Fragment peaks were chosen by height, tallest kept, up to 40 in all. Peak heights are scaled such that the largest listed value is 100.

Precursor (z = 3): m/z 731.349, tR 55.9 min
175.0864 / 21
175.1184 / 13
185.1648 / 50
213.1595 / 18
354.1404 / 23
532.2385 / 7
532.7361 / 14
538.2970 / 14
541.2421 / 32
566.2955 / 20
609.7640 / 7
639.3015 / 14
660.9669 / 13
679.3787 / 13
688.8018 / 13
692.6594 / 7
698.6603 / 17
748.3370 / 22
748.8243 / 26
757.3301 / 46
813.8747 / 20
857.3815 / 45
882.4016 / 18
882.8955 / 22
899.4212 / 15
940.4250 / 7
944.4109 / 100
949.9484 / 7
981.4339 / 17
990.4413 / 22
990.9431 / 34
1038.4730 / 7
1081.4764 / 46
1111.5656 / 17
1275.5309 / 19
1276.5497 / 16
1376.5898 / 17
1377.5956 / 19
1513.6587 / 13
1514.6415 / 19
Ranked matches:
1. VLTN[+0.9840]HIHTGHHSSMFWMR 95%
Chemical formula: C97H142N30O25S2
Share of listed intensity explained: 84%
Cleavages seen: 12 of 17
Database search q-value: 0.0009
Protein: Protein arginine N-methyltransferase 5 (PRMT5, O14744)
Neutral mass: 2191.025 Da
Order not fixed by the main ion series: V1-L2, T3-N4, S13-M14, F15-M17
Peaks accounted for:
175.12 y1
185.16 a2
213.16 b2
354.14 int(TN[+0.9840]H)
532.24 y8-18^2+
538.30 a5
541.24 y8^2+
566.30 b5
609.76 y9^2+
639.30 y4
679.38 b6
688.80 y11^2+
748.34 y12-18^2+
748.82 y12-17^2+
757.33 y12^2+
813.87 y13^2+
857.38 y6
882.40 y14^2+
882.90 y14^2+ 13C
944.41 y7
981.43 y16-18^2+
990.44 y16^2+
990.94 y16^2+ 13C
1038.47 y17-17^2+
1081.48 y8
1111.57 b10
1275.53 y10
1376.59 y11
1377.60 y11 13C
1513.66 y12

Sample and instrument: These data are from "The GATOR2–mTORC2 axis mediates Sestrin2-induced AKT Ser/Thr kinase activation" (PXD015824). organism=Homo sapiens. HepG2 lysates (CHAPS buffer) Flag-bead pull-down, on-bead reduction, alkylation, trypsin digestion, C18 desalting; nano-LC on 50 cm PepMap C18, 180 min gradient; Orbitrap Fusion, data-dependent CID MS/MS, top speed. The sample: strain: HepG2; material: cell lysate; extract: anti-Flag pull-down; time: 24 h after adenovirus. Digestion was done with trypsin. Fragmentation by HCD; spectra measured on Orbitrap Fusion.